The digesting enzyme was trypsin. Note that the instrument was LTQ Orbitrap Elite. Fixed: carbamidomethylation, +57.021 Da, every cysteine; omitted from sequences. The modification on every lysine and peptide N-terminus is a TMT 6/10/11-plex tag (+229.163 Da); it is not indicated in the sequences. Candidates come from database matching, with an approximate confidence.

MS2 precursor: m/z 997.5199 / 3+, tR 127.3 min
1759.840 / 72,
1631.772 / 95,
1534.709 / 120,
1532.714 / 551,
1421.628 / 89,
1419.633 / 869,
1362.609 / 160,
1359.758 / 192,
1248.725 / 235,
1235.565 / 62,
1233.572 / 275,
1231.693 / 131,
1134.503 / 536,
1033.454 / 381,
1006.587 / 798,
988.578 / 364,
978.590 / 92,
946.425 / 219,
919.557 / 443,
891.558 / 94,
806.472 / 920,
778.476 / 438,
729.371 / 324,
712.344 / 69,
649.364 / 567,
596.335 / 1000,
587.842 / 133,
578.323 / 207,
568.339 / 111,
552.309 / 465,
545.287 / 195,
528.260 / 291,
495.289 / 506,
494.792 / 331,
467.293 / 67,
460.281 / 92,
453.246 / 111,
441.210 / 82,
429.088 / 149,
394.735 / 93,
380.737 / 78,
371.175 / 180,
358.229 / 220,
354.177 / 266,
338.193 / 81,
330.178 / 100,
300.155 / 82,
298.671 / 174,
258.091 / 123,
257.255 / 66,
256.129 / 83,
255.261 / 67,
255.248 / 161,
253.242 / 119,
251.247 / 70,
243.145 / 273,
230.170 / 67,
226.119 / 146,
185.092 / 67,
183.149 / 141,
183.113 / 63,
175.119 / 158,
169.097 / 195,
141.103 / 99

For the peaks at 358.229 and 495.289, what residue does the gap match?
The gap is 137.060, which matches histidine (H), residue mass 137.059.

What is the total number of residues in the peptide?
Number of residues: 26.

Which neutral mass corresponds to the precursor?
(m/z − 1.00728) × 3 = 2989.538 Da.

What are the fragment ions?
175.119 y1 +R | 545.287 y4 +PCL | 729.371 y6 +PS | 946.425 y8 +GC | 1033.454 y9 +S | 1134.503 y10 +T | 1233.572 y11 +V | 1362.609 y12 +E | 1419.633 y13 +G | 1532.714 y14 +I | 1759.840 y16 +QV | 358.229 b1 +Q | 495.289 b2 +H | 596.335 b3 +T | 298.671 b3++ | 806.472 b5 +PI | 919.557 b6 +L | 460.281 b6++ | 1006.587 b7 +S | 587.842 b9++ +PA | 1231.693 b10 +G | 1359.758 b11 +Q | 528.260 y4-NH3 | 712.344 y6-NH3 | 578.323 b3-H2O | 338.193 b4-H2O++ | 394.735 b5-H2O++ | 988.578 b7-H2O | 494.792 b7-H2O++ | 467.293 a2 | 568.339 a3 | 778.476 a5 | 891.558 a6 | 978.590 a7 | 141.103 internal-PA-CO | 169.097 internal-PA | 185.092 internal-SP | 226.119 internal-PAG | 256.129 internal-SPA | 258.091 internal-CP | 300.155 internal-IGE | 354.177 internal-PAGQ | 371.175 internal-PCL | 453.246 internal-PAGQV | 230.170 whole tag

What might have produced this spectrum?
QHTPILSPAGQVIGEVTSGCPSPCLR
Confidence: 99%

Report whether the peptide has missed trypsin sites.
No site was missed.

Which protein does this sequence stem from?
Aminomethyltransferase (A0A3Q2CTK3), residues 342 to 367.

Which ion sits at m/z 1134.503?
The annotation at m/z 1134.503 is y10, which stands for the last 10 residues (TSGCPSPCLR), charge 1+.

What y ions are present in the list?
y1, y4, y6, y8, y9, y10, y11, y12, y13, y14 and y16.